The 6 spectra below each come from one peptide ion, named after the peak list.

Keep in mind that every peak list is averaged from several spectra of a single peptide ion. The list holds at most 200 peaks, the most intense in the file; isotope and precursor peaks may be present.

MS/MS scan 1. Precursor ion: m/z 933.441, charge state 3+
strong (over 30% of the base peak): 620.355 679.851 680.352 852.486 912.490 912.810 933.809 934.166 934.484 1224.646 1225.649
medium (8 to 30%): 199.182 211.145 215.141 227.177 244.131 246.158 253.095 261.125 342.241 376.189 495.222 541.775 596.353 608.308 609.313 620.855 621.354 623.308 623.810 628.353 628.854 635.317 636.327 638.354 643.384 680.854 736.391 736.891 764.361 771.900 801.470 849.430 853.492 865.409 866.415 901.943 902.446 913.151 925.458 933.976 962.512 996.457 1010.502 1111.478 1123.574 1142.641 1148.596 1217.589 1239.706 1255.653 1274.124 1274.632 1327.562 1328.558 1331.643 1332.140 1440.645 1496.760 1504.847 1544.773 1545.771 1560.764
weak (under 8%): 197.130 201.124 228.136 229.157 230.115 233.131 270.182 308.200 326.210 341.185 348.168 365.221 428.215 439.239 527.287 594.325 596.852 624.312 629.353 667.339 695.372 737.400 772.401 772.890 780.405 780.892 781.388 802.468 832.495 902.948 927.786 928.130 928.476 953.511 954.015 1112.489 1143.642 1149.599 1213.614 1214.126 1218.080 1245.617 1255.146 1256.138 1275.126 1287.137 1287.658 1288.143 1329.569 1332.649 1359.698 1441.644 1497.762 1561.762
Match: HDIEGNRLFYLISEDMTEPYEAR
How sure: very high, 99%
Modifications: none | Formula: C123H184N32O41S | Intensity explained: 25% | Bonds covered: 12 of 22 | Organism: Escherichia coli | Order taken from the database: H1-D2, I3-E4, G5-F9, S13-E14, P19-E21, A22-R23
Peak assignments:
- y2+, 246.158
- b2+, 253.095
- y4-NH3++, 261.125
- b3-H2O+, 348.168
- b4+, 495.222
- b9++, 541.775
- b10++, 623.308
- b10++ isotope, 623.810
- b10++ 2nd isotope, 624.312
- y5+, 635.317
- y5+ isotope, 636.327
- b11++, 679.851
- b11++ isotope, 680.352
- b11++ 2nd isotope, 680.854
- b12++, 736.391
- b12++ isotope, 736.891
- b12++ 2nd isotope, 737.400
- y6+, 764.361
- y7+, 865.409
- y7+ isotope, 866.415
- b15++, 901.943
- b15++ isotope, 902.446
- b15++ 2nd isotope, 902.948
- y8+, 996.457
- y9+, 1111.478
- y9+ isotope, 1112.489
- b10+, 1245.617
- y11+, 1327.562
- y11+ isotope, 1328.558
- y11+ 2nd isotope, 1329.569
- y12+, 1440.645
- y12+ isotope, 1441.644

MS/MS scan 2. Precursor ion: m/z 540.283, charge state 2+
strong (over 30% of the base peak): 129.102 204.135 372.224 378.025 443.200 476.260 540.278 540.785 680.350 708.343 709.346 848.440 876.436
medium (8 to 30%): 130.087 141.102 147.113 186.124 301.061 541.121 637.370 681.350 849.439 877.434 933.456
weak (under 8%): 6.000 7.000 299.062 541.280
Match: GNDRPPAPAGK
How sure: high, 90%
Modifications: none | Formula: C45H74N16O15 | Intensity explained: 78% | Bonds covered: 4 of 10 | Organism: Escherichia coli | Order taken from the database: G1-R4, P5-A7, P8-A9
Peak assignments:
- y1-H2O+, 129.102
- y1-NH3+, 130.087
- y1+, 147.113
- y2-H2O+, 186.124
- y2+, 204.135
- y4+, 372.224
- b4+, 443.200
- p++, 540.278
- p++ isotope, 540.785
- p++ 2nd isotope, 541.280
- y7+, 637.370
- a7+, 680.350
- a7+ isotope, 681.350
- b7+, 708.343
- b7+ isotope, 709.346
- a9+, 848.440
- a9+ isotope, 849.439
- b9+, 876.436
- b9+ isotope, 877.434
- b10+, 933.456

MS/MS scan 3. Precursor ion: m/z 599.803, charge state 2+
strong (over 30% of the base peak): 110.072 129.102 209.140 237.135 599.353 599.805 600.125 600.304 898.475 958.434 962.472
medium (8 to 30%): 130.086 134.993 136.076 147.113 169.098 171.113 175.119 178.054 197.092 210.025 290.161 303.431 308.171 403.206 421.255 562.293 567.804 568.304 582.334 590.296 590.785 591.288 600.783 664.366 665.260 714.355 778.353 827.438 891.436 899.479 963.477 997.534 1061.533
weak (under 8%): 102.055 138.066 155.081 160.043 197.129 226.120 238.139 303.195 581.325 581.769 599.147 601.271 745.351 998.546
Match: HVAIIM(ox)DGNGR
How sure: very high, 99%
Modifications: oxidation on M6 | Formula: C49H83N17O16S | Intensity explained: 62% | Bonds covered: 7 of 10 | Organism: Escherichia coli | Order taken from the database: M6-D7, G8-G10
Peak assignments:
- imm(H), 110.072
- internal-VA, 171.113
- y1+, 175.119
- a2+, 209.140
- b2+, 237.135
- b2+ isotope, 238.139
- b3-H2O+, 290.161
- b3+, 308.171
- y4+, 403.206
- b4+, 421.255
- p-CH4SO++, 567.804
- p-CH4SO++ isotope, 568.304
- p-NH3++, 591.288
- p++, 599.805
- p++ isotope, 600.304
- y6-CH4SO+, 601.271
- y6+, 665.260
- y7-CH4SO+, 714.355
- y7+, 778.353
- y8-CH4SO+, 827.438
- y8+, 891.436
- y9-CH4SO+, 898.475
- y9-CH4SO+ isotope, 899.479
- y9+, 962.472
- y9+ isotope, 963.477
- y10-CH4SO+, 997.534
- y10-CH4SO+ isotope, 998.546
- y10+, 1061.533

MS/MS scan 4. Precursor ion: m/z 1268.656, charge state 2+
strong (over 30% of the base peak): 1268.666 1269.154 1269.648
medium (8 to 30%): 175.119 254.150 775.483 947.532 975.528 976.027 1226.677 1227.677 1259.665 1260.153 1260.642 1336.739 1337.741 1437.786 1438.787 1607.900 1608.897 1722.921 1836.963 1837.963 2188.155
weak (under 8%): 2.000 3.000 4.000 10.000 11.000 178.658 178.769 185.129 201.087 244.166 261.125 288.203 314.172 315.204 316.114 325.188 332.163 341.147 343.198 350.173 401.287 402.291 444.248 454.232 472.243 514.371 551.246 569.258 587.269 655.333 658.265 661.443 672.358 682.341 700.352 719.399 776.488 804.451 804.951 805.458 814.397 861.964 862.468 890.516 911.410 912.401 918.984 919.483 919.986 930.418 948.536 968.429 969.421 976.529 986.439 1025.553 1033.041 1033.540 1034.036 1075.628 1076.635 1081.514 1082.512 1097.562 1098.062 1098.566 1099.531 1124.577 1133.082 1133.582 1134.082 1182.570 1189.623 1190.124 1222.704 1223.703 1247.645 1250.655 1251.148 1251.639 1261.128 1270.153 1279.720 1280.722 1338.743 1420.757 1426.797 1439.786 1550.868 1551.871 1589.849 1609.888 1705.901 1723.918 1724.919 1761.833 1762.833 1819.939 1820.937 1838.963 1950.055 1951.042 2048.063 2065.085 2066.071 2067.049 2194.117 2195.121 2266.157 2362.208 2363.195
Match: GTIAEDLNDGLTGGFKGDNFLLIR
How sure: very high, 99%
Modifications: none | Formula: C112H178N30O37 | Intensity explained: 89% | Bonds covered: 22 of 23 | Organism: Escherichia coli | Order taken from the database: G1-T2
Peak assignments:
- y1+, 175.119
- internal-IA, 185.129
- internal-AE, 201.087
- a3+, 244.166
- b3-H2O+, 254.150
- y2+, 288.203
- internal-IAE, 314.172
- a4+, 315.204
- internal-AED, 316.114
- b4-H2O+, 325.188
- b4+, 343.198
- y3+, 401.287
- y3+ isotope, 402.291
- a5+, 444.248
- b5-H2O+, 454.232
- b5+, 472.243
- y4+, 514.371
- b6-H2O+, 569.258
- b6+, 587.269
- y5+, 661.443
- a7+, 672.358
- b7-H2O+, 682.341
- b7+, 700.352
- y13++, 719.399
- y6+, 775.483
- y6+ isotope, 776.488
- y15++, 804.451
- y15++ isotope, 804.951
- y15++ 2nd isotope, 805.458
- b8+, 814.397
- y16++, 861.964
- y16++ isotope, 862.468
- y7+, 890.516
- b9-H2O+, 911.410
- b9-NH3+, 912.401
- y17++, 918.984
- y17++ isotope, 919.483
- y17++ 2nd isotope, 919.986
- y8+, 947.532
- y8+ isotope, 948.536
- b10-H2O+, 968.429
- b10-H2O+ isotope, 969.421
- y18++, 975.528
- y18++ isotope, 976.027
- y18++ 2nd isotope, 976.529
- b10+, 986.439
- y19++, 1033.041
- y19++ isotope, 1033.540
- y19++ 2nd isotope, 1034.036
- y9+, 1075.628
- y9+ isotope, 1076.635
- b11-H2O+, 1081.514
- b11-H2O+ isotope, 1082.512
- y20++, 1097.562
- y20++ isotope, 1098.062
- y20++ 2nd isotope, 1098.566
- b11+, 1099.531
- y21-NH3++, 1124.577
- y21++, 1133.082
- y21++ isotope, 1133.582
- y21++ 2nd isotope, 1134.082
- b12-H2O+, 1182.570
- y22++, 1189.623
- y22++ isotope, 1190.124
- y10+, 1222.704
- y10+ isotope, 1223.703
- p-NH3++, 1260.153
- p-NH3++ isotope, 1260.642
- p-NH3++ 2nd isotope, 1261.128
- p++, 1268.666
- p++ isotope, 1269.154
- p++ 2nd isotope, 1269.648
- p++ 3rd isotope, 1270.153
- y11+, 1279.720
- y11+ isotope, 1280.722
- y12+, 1336.739
- y12+ isotope, 1337.741
- y12+ 2nd isotope, 1338.743
- y13-NH3+, 1420.757
- y13+, 1437.786
- y13+ isotope, 1438.787
- y13+ 2nd isotope, 1439.786
- y14+, 1550.868
- y14+ isotope, 1551.871
- y15+, 1607.900
- y15+ isotope, 1608.897
- y15+ 2nd isotope, 1609.888
- y16-NH3+, 1705.901
- y16+, 1722.921
- y16+ isotope, 1723.918
- y16+ 2nd isotope, 1724.919
- b18+, 1761.833
- b18+ isotope, 1762.833
- y17-NH3+, 1819.939
- y17-NH3+ isotope, 1820.937
- y17+, 1836.963
- y17+ isotope, 1837.963
- y17+ 2nd isotope, 1838.963
- y18+, 1950.055
- y18+ isotope, 1951.042
- y19-NH3+, 2048.063
- y19+, 2065.085
- y19+ isotope, 2066.071
- y19+ 2nd isotope, 2067.049
- y20+, 2194.117
- y20+ isotope, 2195.121
- b23+, 2362.208
- b23+ isotope, 2363.195

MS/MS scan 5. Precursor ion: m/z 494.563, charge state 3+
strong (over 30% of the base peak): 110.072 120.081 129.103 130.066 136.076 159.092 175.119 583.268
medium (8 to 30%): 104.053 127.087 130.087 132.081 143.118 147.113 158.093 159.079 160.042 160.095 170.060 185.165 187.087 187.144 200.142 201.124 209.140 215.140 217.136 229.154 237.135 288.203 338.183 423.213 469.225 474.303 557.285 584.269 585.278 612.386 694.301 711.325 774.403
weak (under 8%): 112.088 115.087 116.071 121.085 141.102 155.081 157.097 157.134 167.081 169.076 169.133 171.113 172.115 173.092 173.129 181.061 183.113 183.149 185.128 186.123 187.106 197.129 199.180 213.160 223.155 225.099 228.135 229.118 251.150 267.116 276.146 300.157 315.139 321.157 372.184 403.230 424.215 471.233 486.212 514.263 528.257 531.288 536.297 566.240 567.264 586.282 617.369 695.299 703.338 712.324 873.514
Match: HVSFGGWQNMYR
How sure: very high, 99%
Modifications: none | Formula: C67H92N20O17S | Intensity explained: 52% | Bonds covered: 9 of 11 | Organism: Escherichia coli | Order taken from the database: H1-V2, S3-F4
Peak assignments:
- imm(M), 104.053
- imm(H), 110.072
- imm(R-NH3), 112.088
- imm(F), 120.081
- imm(F) isotope, 121.085
- imm(Y), 136.076
- y1-NH3+, 158.093
- imm(W), 159.092
- imm(W) isotope, 160.095
- y1+, 175.119
- internal-VS, 187.106
- a2+, 209.140
- b2+, 237.135
- y2-NH3+, 321.157
- y2+, 338.183
- y3+, 469.225
- b4+, 471.233
- internal-GWQN, 486.212
- b5+, 528.257
- a6+, 557.285
- y4-NH3+, 566.240
- b6-H2O+, 567.264
- y4+, 583.268
- y4+ isotope, 584.269
- b6+, 585.278
- b6+ isotope, 586.282
- y5-NH3+, 694.301
- y5-NH3+ isotope, 695.299
- y5+, 711.325
- y5+ isotope, 712.324

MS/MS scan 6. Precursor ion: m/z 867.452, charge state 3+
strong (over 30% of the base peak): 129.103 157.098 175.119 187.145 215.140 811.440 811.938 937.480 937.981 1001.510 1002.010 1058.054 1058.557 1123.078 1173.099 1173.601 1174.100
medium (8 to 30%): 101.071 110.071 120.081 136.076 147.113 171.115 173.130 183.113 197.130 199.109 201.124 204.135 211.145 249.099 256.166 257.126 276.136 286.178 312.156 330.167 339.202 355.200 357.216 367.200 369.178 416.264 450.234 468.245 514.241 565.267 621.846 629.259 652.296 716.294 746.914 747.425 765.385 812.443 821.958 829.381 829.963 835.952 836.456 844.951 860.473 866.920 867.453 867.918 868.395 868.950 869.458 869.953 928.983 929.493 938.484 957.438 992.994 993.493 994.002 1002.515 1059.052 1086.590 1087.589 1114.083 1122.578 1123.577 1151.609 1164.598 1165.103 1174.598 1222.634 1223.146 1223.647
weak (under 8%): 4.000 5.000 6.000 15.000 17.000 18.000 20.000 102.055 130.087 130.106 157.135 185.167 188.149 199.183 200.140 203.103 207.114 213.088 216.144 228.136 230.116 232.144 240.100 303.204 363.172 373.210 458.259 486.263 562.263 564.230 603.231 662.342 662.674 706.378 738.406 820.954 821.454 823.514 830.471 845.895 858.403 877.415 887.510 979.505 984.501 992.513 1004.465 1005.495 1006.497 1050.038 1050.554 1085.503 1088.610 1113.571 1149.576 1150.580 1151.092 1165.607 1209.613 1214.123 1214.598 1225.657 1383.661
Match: GVVTEIQHDEHLRPETTLEQLR
How sure: very high, 99%
Modifications: none | Formula: C111H182N34O38 | Intensity explained: 68% | Bonds covered: 13 of 21 | Organism: Escherichia coli | Order taken from the database: G1-V2, H8-D9, H11-L12, P14-E15, T16-E19, Q20-L21
Peak assignments:
- imm(Q), 101.071
- imm(E), 102.055
- imm(H), 110.071
- a2+, 129.103
- a2+ isotope, 130.106
- b2+, 157.098
- internal-VT-CO, 173.130
- y1+, 175.119
- internal-VT-H2O, 183.113
- internal-TL-CO, 187.145
- internal-TL-CO isotope, 188.149
- internal-TL-H2O, 197.130
- internal-VT, 201.124
- internal-TT, 203.103
- internal-TL, 215.140
- internal-TL isotope, 216.144
- b3+, 256.166
- internal-VTE-H2O, 312.156
- internal-VTE, 330.167
- b4-H2O+, 339.202
- b4+, 357.216
- y3+, 416.264
- a5+, 458.259
- b5-H2O+, 468.245
- b5+, 486.263
- y10++, 621.846
- y12-NH3++, 738.406
- y12++, 746.914
- y12++ isotope, 747.425
- y13++, 811.440
- y13++ isotope, 811.938
- y13++ 2nd isotope, 812.443
- y7+, 860.473
- p+++, 867.453
- y15-NH3++, 928.983
- y15-NH3++ isotope, 929.493
- y15++, 937.480
- y15++ isotope, 937.981
- y15++ 2nd isotope, 938.484
- y16-H2O++, 992.513
- y16-NH3++, 992.994
- y16-NH3++ isotope, 993.493
- y16-NH3++ 2nd isotope, 994.002
- y16++, 1001.510
- y16++ isotope, 1002.010
- y16++ 2nd isotope, 1002.515
- y17++, 1058.054
- y17++ isotope, 1058.557
- y17++ 2nd isotope, 1059.052
- y9+, 1086.590
- y9+ isotope, 1087.589
- y9+ 2nd isotope, 1088.610
- y18-H2O++, 1113.571
- y18-H2O++ isotope, 1114.083
- y18++, 1122.578
- y18++ isotope, 1123.078
- y18++ 2nd isotope, 1123.577
- y19-NH3++, 1164.598
- y19-NH3++ isotope, 1165.103
- y19-NH3++ 2nd isotope, 1165.607
- y19++, 1173.099
- y19++ isotope, 1173.601
- y19++ 2nd isotope, 1174.100
- y19++ 3rd isotope, 1174.598
- y20-NH3++, 1214.123
- y20++, 1222.634
- y20++ isotope, 1223.146
- y20++ 2nd isotope, 1223.647
- y10-NH3+, 1225.657

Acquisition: The analysed material came from Escherichia coli. MS2 fragmentation method: HCD.